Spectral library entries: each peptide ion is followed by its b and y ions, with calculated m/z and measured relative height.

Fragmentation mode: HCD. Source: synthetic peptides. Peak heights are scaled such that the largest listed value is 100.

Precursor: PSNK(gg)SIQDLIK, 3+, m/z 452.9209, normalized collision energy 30
* 147.113,38 <y1>
* 185.092,12 <b2>
* 260.197,23 <y2>
* 271.140,14 <b4 2+>
* 299.135,11 <b3>
* 308.687,2 <y5 2+>
* 314.656,17 <b5 2+>
* 365.229,4 <y6 2+>
* 371.198,3 <b6 2+>
* 373.281,20 <y3>
* 435.227,3 <b7 2+>
* 488.308,43 <y4>
* 492.741,6 <b8 2+>
* 529.814,4 <y8 2+>
* 541.273,13 <b4>
* 586.835,1 <y9 2+>
* 616.366,100 <y5>
* 628.305,41 <b5>
* 630.351,2 <y10 2+>
* 729.451,29 <y6>
* 741.389,7 <b6>
* 816.483,22 <y7>
* 984.474,3 <b8>
* 1097.559,1 <b9>

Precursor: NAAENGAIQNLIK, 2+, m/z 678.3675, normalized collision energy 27
* 147.113,26 <y1>
* 186.087,100 <b2>
* 257.124,67 <b3>
* 260.197,19 <y2>
* 373.281,8 <y3>
* 386.167,30 <b4>
* 485.788,6 <y9 2+>
* 487.324,23 <y4>
* 500.210,9 <b5>
* 550.309,3 <y10 2+>
* 557.231,5 <b6>
* 585.828,9 <y11 2+>
* 615.382,48 <y5>
* 621.346,3 <y12 2+>
* 628.269,8 <b7>
* 728.466,52 <y6>
* 741.353,5 <b8>
* 799.504,24 <y7>
* 856.525,66 <y8>
* 869.411,3 <b9>
* 970.568,93 <y9>
* 983.454,2 <b10>
* 1096.538,5 <b11>
* 1099.611,77 <y10>
* 1170.648,53 <y11>
* 1209.622,2 <b12>

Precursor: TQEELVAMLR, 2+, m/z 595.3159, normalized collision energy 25
* 175.119,6 <y1>
* 230.114,57 <b2>
* 288.203,6 <y2>
* 359.156,13 <b3>
* 419.243,9 <y3>
* 488.199,9 <b4>
* 490.281,31 <y4>
* 544.792,5 <y9 2+>
* 589.349,32 <y5>
* 601.283,6 <b5>
* 700.351,4 <b6>
* 702.433,22 <y6>
* 771.388,2 <b7>
* 831.476,29 <y7>
* 902.429,1 <b8>
* 960.518,100 <y8>

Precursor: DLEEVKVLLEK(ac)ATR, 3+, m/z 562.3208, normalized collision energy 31
* 175.119,8 <y1>
* 229.118,52 <b2>
* 259.158,5 <y4 2+>
* 276.167,15 <y2>
* 323.680,2 <y5 2+>
* 347.204,31 <y3>
* 358.161,20 <b3>
* 380.222,8 <y6 2+>
* 487.203,11 <b4>
* 517.309,46 <y4>
* 550.345,33 <y9 2+>
* 586.272,11 <b5>
* 599.880,27 <y10 2+>
* 646.352,69 <y5>
* 664.401,24 <y11 2+>
* 714.367,3 <b6>
* 728.922,100 <y12 2+>
* 759.436,62 <y6>
* 813.435,22 <b7>
* 872.520,77 <y7>
* 926.519,17 <b8>
* 971.588,59 <y8>
* 1039.603,2 <b9>
* 1099.683,12 <y9>

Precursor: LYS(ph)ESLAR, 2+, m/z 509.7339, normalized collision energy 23
* 175.119,9 <y1>
* 246.156,10 <y2>
* 277.155,49 <b2>
* 359.240,7 <y3>
* 444.153,10 <b3>
* 446.272,21 <y4>
* 453.192,33 <y7 2+>
* 573.196,1 <b4>
* 575.315,18 <y5>
* 660.228,2 <b5>
* 742.313,100 <y6>
* 844.349,1 <b7>
* 905.376,23 <y7>

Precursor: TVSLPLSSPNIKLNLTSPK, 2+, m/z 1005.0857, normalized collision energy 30
* 147.113,2 <y1>
* 201.123,32 <b2>
* 244.166,20 <y2>
* 288.155,41 <b3>
* 331.198,8 <y3>
* 401.239,4 <b4>
* 432.245,4 <y4>
* 498.292,4 <b5>
* 545.329,2 <y5>
* 611.376,1 <b6>
* 612.869,5 <y11 2+>
* 656.385,5 <y12 2+>
* 659.372,6 <y6>
* 699.901,11 <y13 2+>
* 756.443,4 <y14 2+>
* 772.456,7 <y7>
* 804.970,100 <y15 2+>
* 861.512,12 <y16 2+>
* 900.551,10 <y8>
* 905.028,16 <y17 2+>
* 1013.635,3 <y9>
* 1127.678,2 <y10>
* 1224.731,36 <y11>
* 1311.763,17 <y12>
* 1398.795,20 <y13>
* 1511.879,7 <y14>
* 1608.932,49 <y15>